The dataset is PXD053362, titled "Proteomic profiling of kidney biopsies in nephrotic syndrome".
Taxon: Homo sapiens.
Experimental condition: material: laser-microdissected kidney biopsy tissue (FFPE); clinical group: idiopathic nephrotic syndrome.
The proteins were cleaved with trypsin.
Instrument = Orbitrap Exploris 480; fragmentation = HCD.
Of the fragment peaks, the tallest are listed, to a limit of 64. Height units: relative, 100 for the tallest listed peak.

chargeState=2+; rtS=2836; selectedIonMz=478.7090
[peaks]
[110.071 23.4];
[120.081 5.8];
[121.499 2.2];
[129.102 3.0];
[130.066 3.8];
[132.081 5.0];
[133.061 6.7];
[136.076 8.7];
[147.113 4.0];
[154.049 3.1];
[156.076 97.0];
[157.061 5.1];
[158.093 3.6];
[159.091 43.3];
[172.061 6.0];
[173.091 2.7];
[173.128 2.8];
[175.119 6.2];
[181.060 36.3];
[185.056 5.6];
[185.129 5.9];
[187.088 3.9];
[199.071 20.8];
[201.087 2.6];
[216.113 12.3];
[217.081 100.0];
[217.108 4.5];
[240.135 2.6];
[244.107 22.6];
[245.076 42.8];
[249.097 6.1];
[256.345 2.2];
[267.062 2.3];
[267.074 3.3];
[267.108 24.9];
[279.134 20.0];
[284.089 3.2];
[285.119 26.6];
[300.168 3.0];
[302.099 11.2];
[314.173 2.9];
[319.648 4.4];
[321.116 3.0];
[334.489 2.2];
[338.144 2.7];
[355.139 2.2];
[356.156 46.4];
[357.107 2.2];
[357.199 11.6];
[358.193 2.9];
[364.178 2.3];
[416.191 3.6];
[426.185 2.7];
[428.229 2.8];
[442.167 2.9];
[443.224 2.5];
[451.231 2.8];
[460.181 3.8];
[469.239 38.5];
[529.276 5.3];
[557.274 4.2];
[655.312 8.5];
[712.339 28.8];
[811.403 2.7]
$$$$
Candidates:
* DEGWLAEH: 99%
Mods: none
Formula: C42H57N11O15
Monoisotopic mass: 955.4036 Da
Precursor mass error: -0.1 ppm
Intensity explained: 70%
Source protein: Phosphoenolpyruvate carboxykinase [GTP], mitochondrial (PCK2, Q16822)
Species: Homo sapiens
Order not fixed by the main ion series: D1-E2
Marked peaks: a2 at 217.081 | y1 at 156.076 | y3 at 356.156 | imm(W) at 159.091 | b2 at 245.076 | y4 at 469.239 | y6 at 712.339 | y2 at 285.119 | y2-H2O at 267.108 | imm(H) at 110.071 | internal GW at 244.107 | internal GW-CO at 216.113 | b3 at 302.099 | y5 at 655.312 | internal LA at 185.129 | b3-H2O at 284.089 | internal WL at 300.168 | internal LAE at 314.173 | internal GWLA at 428.229 | y4-H2O at 451.231 | y3-H2O at 338.144 | internal AE-CO at 173.091 | internal AE at 201.087